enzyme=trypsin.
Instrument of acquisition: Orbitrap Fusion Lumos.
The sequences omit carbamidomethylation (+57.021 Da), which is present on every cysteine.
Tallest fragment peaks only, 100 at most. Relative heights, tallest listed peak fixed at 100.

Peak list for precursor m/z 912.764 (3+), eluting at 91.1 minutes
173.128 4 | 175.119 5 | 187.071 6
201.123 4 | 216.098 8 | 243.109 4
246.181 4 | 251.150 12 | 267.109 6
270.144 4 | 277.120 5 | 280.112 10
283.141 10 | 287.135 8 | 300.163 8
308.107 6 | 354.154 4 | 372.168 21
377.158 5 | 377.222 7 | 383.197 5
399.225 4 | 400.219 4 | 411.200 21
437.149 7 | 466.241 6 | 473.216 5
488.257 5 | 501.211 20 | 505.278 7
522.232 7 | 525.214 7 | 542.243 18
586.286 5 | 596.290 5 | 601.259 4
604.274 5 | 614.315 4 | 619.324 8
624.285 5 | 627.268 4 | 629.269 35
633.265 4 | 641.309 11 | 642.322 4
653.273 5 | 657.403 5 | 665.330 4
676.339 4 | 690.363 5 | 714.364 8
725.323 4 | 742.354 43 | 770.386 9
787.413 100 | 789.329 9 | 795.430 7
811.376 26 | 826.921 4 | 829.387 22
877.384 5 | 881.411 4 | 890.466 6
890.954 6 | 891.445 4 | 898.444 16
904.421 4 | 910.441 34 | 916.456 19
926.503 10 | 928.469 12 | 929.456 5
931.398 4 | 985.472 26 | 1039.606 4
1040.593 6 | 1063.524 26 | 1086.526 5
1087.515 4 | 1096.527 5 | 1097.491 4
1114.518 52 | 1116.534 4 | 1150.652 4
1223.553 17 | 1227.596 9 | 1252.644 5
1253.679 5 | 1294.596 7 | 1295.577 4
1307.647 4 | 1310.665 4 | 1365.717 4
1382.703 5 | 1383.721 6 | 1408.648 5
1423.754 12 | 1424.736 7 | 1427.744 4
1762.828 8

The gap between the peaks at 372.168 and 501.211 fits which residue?
The spacing of 129.043 matches glutamate (E), whose residue mass is 129.043.

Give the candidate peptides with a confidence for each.
AYHEQLSVGEITNACFEPANQMVK, near certain, 99%

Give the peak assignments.
y2 246.181 | y3 377.222 | y4 505.278 | y5 619.324 | y6 690.363 | y7 787.413 | y8 916.456 | y9 1063.524 | y10 1223.553 | y11 1294.596 | y12 1408.648 | b3 372.168 | b4 501.211 | b5 629.269 | b6 742.354 | b7 829.387 | b9 985.472 | b10 1114.518 | b11 1227.596 | b23(2+) 1295.577 | y4-NH3 488.257 | y7-NH3 770.386 | y8-H2O 898.444 | b3-H2O 354.154 | b6-NH3 725.323 | b7-H2O 811.376 | b8-H2O 910.441 | b10-NH3 1097.491 | a4 473.216 | a10 1086.526 | internal LS-CO 173.128 | internal GE 187.071 | internal LS 201.123 | internal TN 216.098 | internal NQ 243.109 | internal HE 267.109 | internal FE 277.120 | internal CF-CO 280.112 | internal PAN 283.141 | internal TNA 287.135 | internal CF 308.107 | internal VGEI 399.225 | internal ITNA 400.219 | internal PANQ 411.200 | internal CFE 437.149 | internal PANQM 542.243 | internal PANQMV 641.309

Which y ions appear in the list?
y2, y3, y4, y5, y6, y7, y8, y9, y10, y11 and y12.

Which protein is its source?
Tubulin alpha chain (g.28695, A0A1B6G7P2, Cuerna arida), residues 281 to 304.

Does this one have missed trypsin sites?
None present.

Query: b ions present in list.
b3, b4, b5, b6, b7, b9, b10, b11 and b23.